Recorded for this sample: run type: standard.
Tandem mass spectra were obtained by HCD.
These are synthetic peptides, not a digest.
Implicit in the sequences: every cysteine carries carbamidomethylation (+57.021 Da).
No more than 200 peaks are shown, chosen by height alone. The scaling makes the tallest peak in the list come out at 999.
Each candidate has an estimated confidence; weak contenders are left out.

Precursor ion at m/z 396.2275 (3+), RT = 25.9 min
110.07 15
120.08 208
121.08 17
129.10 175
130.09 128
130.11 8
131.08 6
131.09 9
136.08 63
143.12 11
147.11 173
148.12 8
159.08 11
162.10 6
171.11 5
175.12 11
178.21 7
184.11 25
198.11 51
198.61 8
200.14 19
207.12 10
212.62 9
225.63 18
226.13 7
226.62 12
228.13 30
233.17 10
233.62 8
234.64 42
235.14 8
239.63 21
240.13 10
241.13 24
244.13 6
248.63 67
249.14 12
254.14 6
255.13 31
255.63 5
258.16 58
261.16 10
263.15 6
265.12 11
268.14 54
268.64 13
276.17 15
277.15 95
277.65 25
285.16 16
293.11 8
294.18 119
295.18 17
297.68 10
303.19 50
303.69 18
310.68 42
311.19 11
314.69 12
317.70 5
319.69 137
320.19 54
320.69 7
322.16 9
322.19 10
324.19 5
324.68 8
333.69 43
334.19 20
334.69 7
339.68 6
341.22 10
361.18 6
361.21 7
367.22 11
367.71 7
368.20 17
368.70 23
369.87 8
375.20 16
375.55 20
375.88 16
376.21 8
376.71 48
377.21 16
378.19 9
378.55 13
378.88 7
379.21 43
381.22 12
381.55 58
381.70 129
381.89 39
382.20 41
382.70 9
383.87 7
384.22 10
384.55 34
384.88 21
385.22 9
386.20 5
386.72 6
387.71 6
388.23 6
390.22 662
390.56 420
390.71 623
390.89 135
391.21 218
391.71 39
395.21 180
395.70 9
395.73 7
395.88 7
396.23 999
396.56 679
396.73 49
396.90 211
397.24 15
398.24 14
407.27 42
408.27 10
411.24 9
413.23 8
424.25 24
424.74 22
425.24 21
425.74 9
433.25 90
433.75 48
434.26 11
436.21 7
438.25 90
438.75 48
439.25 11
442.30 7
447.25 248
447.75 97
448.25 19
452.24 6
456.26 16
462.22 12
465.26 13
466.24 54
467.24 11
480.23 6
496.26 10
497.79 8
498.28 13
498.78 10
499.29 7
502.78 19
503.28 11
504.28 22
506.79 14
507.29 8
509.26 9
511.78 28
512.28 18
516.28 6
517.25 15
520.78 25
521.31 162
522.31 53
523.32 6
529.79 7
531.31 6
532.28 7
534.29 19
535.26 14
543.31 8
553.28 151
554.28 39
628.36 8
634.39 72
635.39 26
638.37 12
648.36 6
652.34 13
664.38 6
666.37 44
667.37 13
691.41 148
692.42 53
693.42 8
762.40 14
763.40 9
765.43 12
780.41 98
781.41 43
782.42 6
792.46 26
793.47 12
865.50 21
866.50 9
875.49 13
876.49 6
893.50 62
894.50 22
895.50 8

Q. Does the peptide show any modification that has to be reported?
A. No, none to report.

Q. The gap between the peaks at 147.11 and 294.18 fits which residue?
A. The interval measures 147.07 and matches phenylalanine (F), residue mass 147.07.

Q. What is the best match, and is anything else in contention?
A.
1) TRHTGINLFK | high, 99%

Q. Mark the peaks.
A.
147.11  y1
294.18  y2
407.27  y3
521.31  y4
261.16  y4^2+
634.39  y5
317.70  y5^2+
691.41  y6
792.46  y7
465.26  y8^2+
543.31  y9^2+
258.16  b2
198.11  b3^2+
496.26  b4
248.63  b4^2+
553.28  b5
277.15  b5^2+
666.37  b6
333.69  b6^2+
780.41  b7
390.71  b7^2+
893.50  b8
447.25  b8^2+
520.78  b9^2+
129.10  y1-18
130.09  y1-17
276.17  y2-18
504.28  y4-17
456.26  y8-18^2+
241.13  b2-17
377.21  b3-18
378.19  b3-17
239.63  b4-18^2+
268.14  b5-18^2+
648.36  b6-18
324.68  b6-18^2+
762.40  b7-18
381.70  b7-18^2+
875.49  b8-18
438.25  b8-18^2+
511.78  b9-18^2+
367.22  a3
638.37  a6
865.50  a8
390.22  parent-18^3+
396.23  parent^3+
131.08  internal TG-28
143.12  internal GI-28
159.08  internal TG
171.11  internal GI
200.14  internal IN-28
228.13  internal IN
285.16  internal GIN
341.22  internal INL
375.20  internal NLF
386.20  internal TGIN
395.21  internal RHT
398.24  internal GINL
452.24  internal RHTG
110.07  immonium H
120.08  immonium F
121.08  immonium F isotope
130.11  y1-18 isotope
131.09  y1-17 isotope
148.12  y1 isotope
198.61  b3^2+ isotope
240.13  b4-18^2+ isotope
249.14  b4^2+ isotope
268.64  b5-18^2+ isotope
277.65  b5^2+ isotope
295.18  y2 isotope
334.19  b6^2+ isotope
334.69  b6^2+ 2nd isotope
390.56  parent-18^3+ isotope
390.89  parent-18^3+ 2nd isotope
391.21  b7^2+ isotope
391.71  b7^2+ 2nd isotope
396.56  parent^3+ isotope
396.90  parent^3+ 2nd isotope
408.27  y3 isotope
438.75  b8-18^2+ isotope
439.25  b8-18^2+ 2nd isotope
447.75  b8^2+ isotope
448.25  b8^2+ 2nd isotope
512.28  b9-18^2+ isotope
522.31  y4 isotope
523.32  y4 2nd isotope
554.28  b5 isotope
635.39  y5 isotope
667.37  b6 isotope
692.42  y6 isotope
693.42  y6 2nd isotope
781.41  b7 isotope
782.42  b7 2nd isotope
793.47  y7 isotope
866.50  a8 isotope
876.49  b8-18 isotope
894.50  b8 isotope
895.50  b8 2nd isotope
Another precursor seems to contribute: YEKLVSSGFR (3+, m/z 395.88): y1 175.12, b2 293.11, y2 322.19, y3 379.21, y4 466.24, b4 534.29, y6 652.34, y7 765.43